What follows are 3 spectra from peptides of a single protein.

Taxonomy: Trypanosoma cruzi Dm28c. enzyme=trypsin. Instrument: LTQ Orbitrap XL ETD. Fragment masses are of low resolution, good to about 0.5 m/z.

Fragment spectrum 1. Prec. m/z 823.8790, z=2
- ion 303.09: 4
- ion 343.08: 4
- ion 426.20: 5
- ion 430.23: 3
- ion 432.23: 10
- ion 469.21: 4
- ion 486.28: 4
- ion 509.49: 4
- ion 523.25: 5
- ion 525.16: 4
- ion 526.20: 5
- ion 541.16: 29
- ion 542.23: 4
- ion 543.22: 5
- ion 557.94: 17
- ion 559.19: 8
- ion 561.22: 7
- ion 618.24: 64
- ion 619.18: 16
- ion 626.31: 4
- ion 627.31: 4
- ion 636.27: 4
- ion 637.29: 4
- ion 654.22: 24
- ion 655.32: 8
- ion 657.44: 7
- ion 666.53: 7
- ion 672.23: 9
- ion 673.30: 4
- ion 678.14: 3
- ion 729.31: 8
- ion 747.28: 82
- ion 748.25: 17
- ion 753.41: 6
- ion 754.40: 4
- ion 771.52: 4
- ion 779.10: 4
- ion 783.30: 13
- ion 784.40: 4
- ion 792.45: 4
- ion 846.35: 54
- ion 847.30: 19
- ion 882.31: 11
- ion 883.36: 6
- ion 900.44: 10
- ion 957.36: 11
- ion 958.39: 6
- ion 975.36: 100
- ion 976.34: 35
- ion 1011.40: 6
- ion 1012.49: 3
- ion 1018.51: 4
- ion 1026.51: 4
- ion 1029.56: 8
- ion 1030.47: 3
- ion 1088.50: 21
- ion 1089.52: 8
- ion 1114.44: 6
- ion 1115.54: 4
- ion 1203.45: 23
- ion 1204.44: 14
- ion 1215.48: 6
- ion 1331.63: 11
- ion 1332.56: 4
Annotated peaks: y2 (303.09); y3 (432.23); y4 (561.22); y5 (618.24); y6 (747.28); y7 (846.35); y8 (975.36); y9 (1088.50); y10 (1203.45); y11 (1331.63); b5 (559.19); b6 (672.23); b8 (900.44); b9 (1029.56); b11 (1215.48); y4-H2O (543.22); y6-H2O (729.31); y8-H2O (957.36); b4-H2O (426.20); b5-H2O (541.16); b6-H2O (654.22); b7-H2O (783.30); b8-H2O (882.31); b9-H2O (1011.40); y5 iso1 (619.18); b6 iso1 (673.30); y6 iso1 (748.25); y7 iso1 (847.30); y8 iso1 (976.34); b9 iso1 (1030.47); y9 iso1 (1089.52); y10 iso1 (1204.44); y11 iso1 (1332.56)
What it could be:
* ESVQDIEVEGEEQR: firm, 99%

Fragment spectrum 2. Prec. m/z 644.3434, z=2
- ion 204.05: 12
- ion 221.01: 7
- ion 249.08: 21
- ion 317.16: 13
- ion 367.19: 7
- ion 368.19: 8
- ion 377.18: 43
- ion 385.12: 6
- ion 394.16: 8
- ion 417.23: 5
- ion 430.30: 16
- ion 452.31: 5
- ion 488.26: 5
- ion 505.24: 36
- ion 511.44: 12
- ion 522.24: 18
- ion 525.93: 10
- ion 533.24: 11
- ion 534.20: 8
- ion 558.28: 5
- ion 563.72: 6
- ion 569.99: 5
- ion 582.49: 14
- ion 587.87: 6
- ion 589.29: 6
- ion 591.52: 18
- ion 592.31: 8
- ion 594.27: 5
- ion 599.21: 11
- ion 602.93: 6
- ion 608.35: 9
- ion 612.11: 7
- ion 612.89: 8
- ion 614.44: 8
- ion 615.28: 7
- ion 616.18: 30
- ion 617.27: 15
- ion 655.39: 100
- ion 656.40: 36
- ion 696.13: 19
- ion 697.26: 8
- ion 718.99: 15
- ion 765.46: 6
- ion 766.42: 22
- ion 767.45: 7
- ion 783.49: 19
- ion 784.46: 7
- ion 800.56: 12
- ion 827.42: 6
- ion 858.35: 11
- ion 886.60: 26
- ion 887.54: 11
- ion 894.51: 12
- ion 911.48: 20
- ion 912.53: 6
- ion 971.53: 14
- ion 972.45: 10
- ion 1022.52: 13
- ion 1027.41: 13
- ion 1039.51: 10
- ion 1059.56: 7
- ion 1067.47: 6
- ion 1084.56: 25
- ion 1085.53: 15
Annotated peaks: y2 (204.05); y3 (317.16); y4 (430.30); y5 (558.28); y6 (655.39); y7 (783.49); y8 (911.48); y9 (1039.51); b2 (249.08); b3 (377.18); b4 (505.24); b7 (858.35); b8 (971.53); b9 (1084.56); y7-H2O (765.46); y7-NH3 (766.42); y8-NH3 (894.51); y9-NH3 (1022.52); b4-NH3 (488.26); b5-NH3 (616.18); b9-NH3 (1067.47); a2 (221.01); b5-NH3 iso1 (617.27); y6 iso1 (656.40); y7-NH3 iso1 (767.45); y7 iso1 (784.46); y8 iso1 (912.53); b8 iso1 (972.45); b9 iso1 (1085.53)
What it could be:
* [Gln->pyro-Glu]-QHQQQPQLLGK: firm, 99%

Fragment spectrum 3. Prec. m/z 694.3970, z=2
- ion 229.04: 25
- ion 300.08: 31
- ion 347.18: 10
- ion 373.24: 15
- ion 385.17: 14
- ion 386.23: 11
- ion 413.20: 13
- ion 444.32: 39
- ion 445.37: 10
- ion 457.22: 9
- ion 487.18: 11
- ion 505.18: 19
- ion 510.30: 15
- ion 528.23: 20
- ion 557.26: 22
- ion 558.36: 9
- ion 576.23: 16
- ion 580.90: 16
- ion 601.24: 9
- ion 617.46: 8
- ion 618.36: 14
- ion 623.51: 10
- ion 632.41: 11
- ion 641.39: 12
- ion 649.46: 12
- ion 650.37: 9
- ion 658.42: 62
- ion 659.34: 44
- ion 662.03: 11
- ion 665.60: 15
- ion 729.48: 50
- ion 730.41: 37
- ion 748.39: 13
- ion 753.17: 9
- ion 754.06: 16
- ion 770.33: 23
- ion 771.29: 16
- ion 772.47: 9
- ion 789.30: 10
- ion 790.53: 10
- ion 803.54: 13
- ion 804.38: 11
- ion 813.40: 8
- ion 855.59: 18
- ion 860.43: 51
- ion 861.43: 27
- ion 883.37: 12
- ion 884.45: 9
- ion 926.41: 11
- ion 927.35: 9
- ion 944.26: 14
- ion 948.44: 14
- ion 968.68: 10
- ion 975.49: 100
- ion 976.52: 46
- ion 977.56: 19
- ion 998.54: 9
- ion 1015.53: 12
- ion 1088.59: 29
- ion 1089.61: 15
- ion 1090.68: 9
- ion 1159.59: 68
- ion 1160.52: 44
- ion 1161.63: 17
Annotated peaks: y3 (373.24); y4 (444.32); y5 (557.26); y6 (658.42); y7 (729.48); y8 (860.43); y9 (975.49); y10 (1088.59); y11 (1159.59); b2 (229.04); b3 (300.08); b4 (413.20); b5 (528.23); b10 (1015.53); b5-H2O (510.30); b8-H2O (813.40); b9-H2O (926.41); a4 (385.17); y4 iso1 (445.37); y5 iso1 (558.36); y8 iso1 (861.43); y9 iso1 (976.52); y10 iso1 (1089.61); y11 iso1 (1160.52)
What it could be:
* VEALDMATLALLK: firm, 99%

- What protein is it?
  WW domain-containing protein (TCDM_04339, V5BQZ1).

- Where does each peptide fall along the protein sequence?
  QHQQQPQLLGK (373-383), ESVQDIEVEGEEQR (876-889), VEALDMATLALLK (1244-1256).

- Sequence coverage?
  3%, that is 38 of 1477 residues.